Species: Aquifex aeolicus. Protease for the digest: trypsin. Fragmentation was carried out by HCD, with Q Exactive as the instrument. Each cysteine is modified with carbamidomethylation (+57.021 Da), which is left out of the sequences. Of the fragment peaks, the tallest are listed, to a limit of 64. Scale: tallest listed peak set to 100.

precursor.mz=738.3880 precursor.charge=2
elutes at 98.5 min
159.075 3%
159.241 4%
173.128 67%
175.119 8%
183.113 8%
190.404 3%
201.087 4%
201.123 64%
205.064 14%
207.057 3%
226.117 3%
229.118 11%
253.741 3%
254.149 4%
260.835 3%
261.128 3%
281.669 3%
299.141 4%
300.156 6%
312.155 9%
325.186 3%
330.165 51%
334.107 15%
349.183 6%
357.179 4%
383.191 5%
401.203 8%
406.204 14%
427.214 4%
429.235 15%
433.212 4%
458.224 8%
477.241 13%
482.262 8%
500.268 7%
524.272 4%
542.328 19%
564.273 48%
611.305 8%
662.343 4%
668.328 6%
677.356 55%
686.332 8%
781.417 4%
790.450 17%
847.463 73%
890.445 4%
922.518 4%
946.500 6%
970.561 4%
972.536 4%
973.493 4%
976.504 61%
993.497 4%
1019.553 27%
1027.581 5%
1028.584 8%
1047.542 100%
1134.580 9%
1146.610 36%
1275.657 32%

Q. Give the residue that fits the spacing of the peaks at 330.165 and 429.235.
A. Gap of 99.070 observed, consistent with residue mass 99.068 for valine (V).

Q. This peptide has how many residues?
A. Length: 15 residues.

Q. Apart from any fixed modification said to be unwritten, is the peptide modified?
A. No modification to report.

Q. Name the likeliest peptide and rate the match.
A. TVEVAEGILSAGSSR
Estimated confidence: 99%

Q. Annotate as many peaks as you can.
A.
| m/z | ion |
|---|---|
| 175.119 | y1 |
| 349.183 | y3 |
| 406.204 | y4 |
| 477.241 | y5 |
| 564.273 | y6 |
| 677.356 | y7 |
| 847.463 | y9 |
| 976.504 | y10 |
| 1047.542 | y11 |
| 524.272 | y11^2 |
| 1146.610 | y12 |
| 1275.657 | y13 |
| 201.123 | b2 |
| 330.165 | b3 |
| 429.235 | b4 |
| 500.268 | b5 |
| 686.332 | b7 |
| 183.113 | b2-H2O |
| 312.155 | b3-H2O |
| 482.262 | b5-H2O |
| 611.305 | b6-H2O |
| 668.328 | b7-H2O |
| 173.128 | a2 |
| 159.075 | int SA |
| 201.087 | int AE |
| 229.118 | int VE |
| 300.156 | int EVA |
| 357.179 | int VAEG |